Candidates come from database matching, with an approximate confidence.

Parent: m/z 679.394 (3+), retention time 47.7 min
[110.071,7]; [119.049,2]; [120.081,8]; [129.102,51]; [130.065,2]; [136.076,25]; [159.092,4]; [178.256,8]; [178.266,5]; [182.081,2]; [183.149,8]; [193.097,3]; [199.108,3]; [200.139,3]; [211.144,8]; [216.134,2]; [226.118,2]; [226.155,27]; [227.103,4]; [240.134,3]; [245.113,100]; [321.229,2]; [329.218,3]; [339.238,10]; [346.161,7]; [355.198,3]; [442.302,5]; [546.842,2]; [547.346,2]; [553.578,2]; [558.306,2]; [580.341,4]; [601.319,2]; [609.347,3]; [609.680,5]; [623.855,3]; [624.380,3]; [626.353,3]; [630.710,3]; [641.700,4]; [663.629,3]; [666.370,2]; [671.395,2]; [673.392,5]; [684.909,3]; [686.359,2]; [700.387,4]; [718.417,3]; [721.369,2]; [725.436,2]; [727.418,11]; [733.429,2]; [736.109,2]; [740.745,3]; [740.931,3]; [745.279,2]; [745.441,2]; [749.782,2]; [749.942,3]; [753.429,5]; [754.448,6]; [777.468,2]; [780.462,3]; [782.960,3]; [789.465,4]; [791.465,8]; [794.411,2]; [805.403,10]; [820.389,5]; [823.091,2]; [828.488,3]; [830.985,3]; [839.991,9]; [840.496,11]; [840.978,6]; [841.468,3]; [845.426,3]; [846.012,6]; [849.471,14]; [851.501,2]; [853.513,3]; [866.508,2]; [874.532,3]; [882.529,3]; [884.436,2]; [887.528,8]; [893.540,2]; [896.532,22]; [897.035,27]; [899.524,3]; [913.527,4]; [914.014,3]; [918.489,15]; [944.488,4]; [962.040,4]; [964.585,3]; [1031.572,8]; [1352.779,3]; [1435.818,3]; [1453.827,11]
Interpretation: LPKPEKSLAKVEKELTPE (secure)
Elemental formula: C92H158N22O29 | Matched intensity: 46% | Backbone bonds with an ion: 11 of 17 | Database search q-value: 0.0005 | Protein: Antithrombin-III (SERPINC1, P01008) | Protein positions: 317-334
Peak identities:
a(2)	183.149
b(2)	211.144
y(2)-H2O	227.103
y(2)	245.113
b(3)-H2O	321.229
internal KSL	329.218
b(3)	339.238
y(3)	346.161
internal KPE	355.198
b(10) 2+	546.842
b(10) 2+ isotope	547.346
internal PKPEK	580.341
y(16) 3+	609.347
y(16) 3+ isotope	609.680
internal PEKSLA	626.353
y(17) 3+	641.700
parent-H2O 3+	673.392
y(13)-H2O 2+	727.418
b(7)	780.462
b(14) 2+	789.465
y(7)	845.426
b(15) 2+	846.012
y(15) 2+	849.471
b(16)-H2O 2+	887.528
b(8)	893.540
b(16) 2+	896.532
b(16) 2+ isotope	897.035
y(16) 2+	913.527
y(8)	944.488
y(17) 2+	962.040
b(9)	964.585
y(13)-H2O	1453.827

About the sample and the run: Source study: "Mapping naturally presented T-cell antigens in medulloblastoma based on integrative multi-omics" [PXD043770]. The origin of the sample is Homo sapiens. Recorded for this sample: material: brain tumor tissue; clinical group: medulloblastoma; extract: HLA class II immunoprecipitation (Tü39 and L243). Sample preparation did not include digestion with a protease. For these measurements the instrument was Orbitrap Fusion Lumos and fragmentation was done by HCD.